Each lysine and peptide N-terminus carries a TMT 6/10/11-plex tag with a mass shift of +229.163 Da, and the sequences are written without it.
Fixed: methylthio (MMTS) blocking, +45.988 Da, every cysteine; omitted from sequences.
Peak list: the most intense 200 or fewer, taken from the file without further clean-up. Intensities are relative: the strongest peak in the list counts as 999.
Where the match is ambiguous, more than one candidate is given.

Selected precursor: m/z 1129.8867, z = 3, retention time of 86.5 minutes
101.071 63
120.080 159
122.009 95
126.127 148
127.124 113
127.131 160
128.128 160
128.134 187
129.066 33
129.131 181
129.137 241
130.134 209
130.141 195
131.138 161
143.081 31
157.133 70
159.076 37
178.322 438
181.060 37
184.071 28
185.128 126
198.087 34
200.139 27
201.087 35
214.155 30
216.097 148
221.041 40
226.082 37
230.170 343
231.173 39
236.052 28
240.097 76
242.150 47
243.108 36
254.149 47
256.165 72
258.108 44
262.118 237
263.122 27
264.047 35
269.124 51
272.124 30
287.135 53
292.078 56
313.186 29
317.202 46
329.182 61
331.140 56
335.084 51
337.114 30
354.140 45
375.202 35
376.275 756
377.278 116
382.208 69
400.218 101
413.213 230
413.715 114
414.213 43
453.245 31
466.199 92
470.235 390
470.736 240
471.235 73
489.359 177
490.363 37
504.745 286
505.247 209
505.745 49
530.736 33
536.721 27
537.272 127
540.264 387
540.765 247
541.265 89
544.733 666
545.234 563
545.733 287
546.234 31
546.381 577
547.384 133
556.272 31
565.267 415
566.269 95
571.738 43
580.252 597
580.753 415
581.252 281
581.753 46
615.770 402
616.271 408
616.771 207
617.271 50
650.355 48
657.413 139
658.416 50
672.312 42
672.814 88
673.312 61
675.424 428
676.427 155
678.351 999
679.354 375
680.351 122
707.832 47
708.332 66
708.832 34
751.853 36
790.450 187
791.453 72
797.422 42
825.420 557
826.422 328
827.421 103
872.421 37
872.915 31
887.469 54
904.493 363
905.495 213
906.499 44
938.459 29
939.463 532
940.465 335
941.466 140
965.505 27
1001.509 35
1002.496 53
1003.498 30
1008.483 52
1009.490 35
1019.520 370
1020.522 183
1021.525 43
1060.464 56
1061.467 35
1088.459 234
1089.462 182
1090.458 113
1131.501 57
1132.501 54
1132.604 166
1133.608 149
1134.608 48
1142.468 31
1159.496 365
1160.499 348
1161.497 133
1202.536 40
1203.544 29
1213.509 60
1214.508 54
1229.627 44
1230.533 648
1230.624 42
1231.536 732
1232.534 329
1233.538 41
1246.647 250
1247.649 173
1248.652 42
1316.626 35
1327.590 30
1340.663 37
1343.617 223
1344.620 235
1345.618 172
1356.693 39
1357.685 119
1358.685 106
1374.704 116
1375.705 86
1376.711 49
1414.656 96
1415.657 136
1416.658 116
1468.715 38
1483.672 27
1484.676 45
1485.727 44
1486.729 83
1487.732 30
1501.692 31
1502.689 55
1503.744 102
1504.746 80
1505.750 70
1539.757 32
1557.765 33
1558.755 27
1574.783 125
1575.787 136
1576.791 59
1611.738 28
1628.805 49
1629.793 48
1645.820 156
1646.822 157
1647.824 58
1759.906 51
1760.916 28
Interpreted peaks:
- Imm-Q, 101.071
- Imm-F, 120.080
- reporter, 126.127
- reporter, 127.124
- reporter, 127.131
- reporter, 128.128
- reporter, 128.134
- reporter, 129.131
- reporter, 129.137
- reporter, 130.134
- reporter, 130.141
- reporter, 131.138
- AA internal, 143.081
- AL-CO internal, 157.133
- AS internal, 159.076
- AL internal, 185.128
- SQ-H2O internal, 198.087
- AE internal, 201.087
- QI-CO internal, 214.155
- SQ internal, 216.097
- CA internal, 221.041
- whole tag, 230.170
- whole tag isotope, 231.173
- NC-CO internal, 236.052
- EQ-H2O internal, 240.097
- QI internal, 242.150
- QN internal, 243.108
- AAL internal, 256.165
- EQ internal, 258.108
- FN internal, 262.118
- FN internal isotope, 263.122
- NC internal, 264.047
- ASQ-H2O internal, 269.124
- AAE internal, 272.124
- ASQ internal, 287.135
- CAA internal, 292.078
- QIA internal, 313.186
- b1, 317.202
- SQI internal, 329.182
- NCA internal, 335.084
- LFN internal, 375.202
- y1, 376.275
- y1 isotope, 377.278
- LASQ internal, 400.218
- b2, 466.199
- y2, 489.359
- y2 isotope, 490.363
- a3, 537.272
- y3, 546.381
- y3 isotope, 547.384
- b3, 565.267
- b3 isotope, 566.269
- a4, 650.355
- y4-H2O, 657.413
- y4-H2O isotope, 658.416
- y4, 675.424
- y4 isotope, 676.427
- b4, 678.351
- b4 isotope, 679.354
- y5, 790.450
- y5 isotope, 791.453
- a5, 797.422
- b5, 825.420
- b5 isotope, 826.422
- b5 2nd isotope, 827.421
- y6-NH3, 887.469
- y6, 904.493
- y6 isotope, 905.495
- y6 2nd isotope, 906.499
- b6, 939.463
- b6 isotope, 940.465
- b6 2nd isotope, 941.466
- y7-H2O, 1001.509
- y7-NH3, 1002.496
- y7-NH3 isotope, 1003.498
- y7, 1019.520
- y7 isotope, 1020.522
- y7 2nd isotope, 1021.525
- a7, 1060.464
- a7 isotope, 1061.467
- b7, 1088.459
- b7 isotope, 1089.462
- b7 2nd isotope, 1090.458
- a8, 1131.501
- a8 isotope, 1132.501
- y8, 1132.604
- y8 isotope, 1133.608
- y8 2nd isotope, 1134.608
- b8-NH3, 1142.468
- b8, 1159.496
- b8 isotope, 1160.499
- b8 2nd isotope, 1161.497
- a9, 1202.536
- a9 isotope, 1203.544
- b9-NH3, 1213.509
- b9-NH3 isotope, 1214.508
- y9-NH3, 1229.627
- b9, 1230.533
- y9-NH3 isotope, 1230.624
- b9 isotope, 1231.536
- b9 2nd isotope, 1232.534
- b9 3rd isotope, 1233.538
- y9, 1246.647
- y9 isotope, 1247.649
- y9 2nd isotope, 1248.652
- b10, 1343.617
- b10 isotope, 1344.620
- b10 2nd isotope, 1345.618
- y10-H2O, 1356.693
- y10-NH3, 1357.685
- y10-NH3 isotope, 1358.685
- y10, 1374.704
- y10 isotope, 1375.705
- y10 2nd isotope, 1376.711
- b11, 1414.656
- b11 isotope, 1415.657
- b11 2nd isotope, 1416.658
- b12-H2O, 1483.672
- b12-H2O isotope, 1484.676
- y11-H2O, 1485.727
- y11-NH3, 1486.729
- y11-NH3 isotope, 1487.732
- b12, 1501.692
- b12 isotope, 1502.689
- y11, 1503.744
- y11 isotope, 1504.746
- y11 2nd isotope, 1505.750
- y12-NH3, 1557.765
- y12-NH3 isotope, 1558.755
- y12, 1574.783
- y12 isotope, 1575.787
- y12 2nd isotope, 1576.791
- b13-H2O, 1611.738
- y13-NH3, 1628.805
- y13, 1645.820
- y13 isotope, 1646.822
- y13 2nd isotope, 1647.824
Leading candidate: SCVLFNCAALASQIAAEQNLDNDEGLK (confidence 99%)
PTMs: only the fixed ones | Chemical formula: C137[13C]8H237N35[15N]2O47S4 | Calculated monoisotopic mass: 3386.6384 Da | Mass error: -0.1 ppm | Cleavages seen: 25 of 26 | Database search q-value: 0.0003 | Stretches of unproven order: Q13-I14

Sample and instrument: This sample is of Mus musculus origin. Sample details: strain: C57BL/6J; material: quadriceps muscle; extract: TiO2 phosphopeptide enrichment (acetyl-lysine flow-through); sex: female; mixed groups: young, aged, aged + Corylin, pooled reference. Proteins were subjected to digestion with trypsin. Instrument for these spectra: Orbitrap Fusion Lumos.